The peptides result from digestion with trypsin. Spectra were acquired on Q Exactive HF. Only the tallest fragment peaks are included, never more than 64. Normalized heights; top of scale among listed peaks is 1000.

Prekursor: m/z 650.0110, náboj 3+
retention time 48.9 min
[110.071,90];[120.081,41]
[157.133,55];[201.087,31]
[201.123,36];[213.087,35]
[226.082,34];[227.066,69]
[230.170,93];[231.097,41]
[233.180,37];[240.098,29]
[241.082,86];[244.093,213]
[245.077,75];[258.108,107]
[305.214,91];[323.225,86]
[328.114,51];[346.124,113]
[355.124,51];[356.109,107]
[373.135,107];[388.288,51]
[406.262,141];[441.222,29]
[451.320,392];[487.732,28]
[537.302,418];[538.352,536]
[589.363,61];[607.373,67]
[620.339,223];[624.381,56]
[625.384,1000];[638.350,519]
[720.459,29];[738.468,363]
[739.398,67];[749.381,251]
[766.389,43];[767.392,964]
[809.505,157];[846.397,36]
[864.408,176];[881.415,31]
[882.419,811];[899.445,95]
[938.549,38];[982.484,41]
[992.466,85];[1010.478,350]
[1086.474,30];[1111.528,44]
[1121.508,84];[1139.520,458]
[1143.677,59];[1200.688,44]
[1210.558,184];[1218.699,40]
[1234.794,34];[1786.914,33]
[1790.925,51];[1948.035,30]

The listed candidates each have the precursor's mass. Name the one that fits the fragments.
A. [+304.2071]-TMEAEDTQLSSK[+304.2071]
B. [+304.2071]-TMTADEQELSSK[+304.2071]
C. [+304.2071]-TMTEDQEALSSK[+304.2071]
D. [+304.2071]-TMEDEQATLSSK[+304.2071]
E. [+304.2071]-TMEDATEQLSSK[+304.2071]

[+304.2071]-TMTEDQEALSSK[+304.2071], labeled C.

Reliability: 0.99
Peak assignments:
201.087 internal-EA
201.123 internal-LS
213.087 internal-TE-H2O
227.066 internal-ED-H2O
231.097 internal-TE
240.098 internal-QE-H2O
244.093 internal-DQ
245.077 internal-ED
258.108 internal-QE
305.214 intact tag
328.114 internal-TED-H2O
346.124 internal-TED
355.124 internal-EDQ-H2O
373.135 internal-EDQ
406.262 b1
451.320 y1
537.302 b2
538.352 y2
607.373 y3-H2O
620.339 b3-H2O
625.384 y3
638.350 b3
720.459 y4-H2O
738.468 y4
739.398 a4
749.381 b4-H2O
767.392 b4
809.505 y5
864.408 b5-H2O
882.419 b5
938.549 y6
982.484 a6
992.466 b6-H2O
1010.478 b6
1111.528 a7
1121.508 b7-H2O
1139.520 b7
1210.558 b8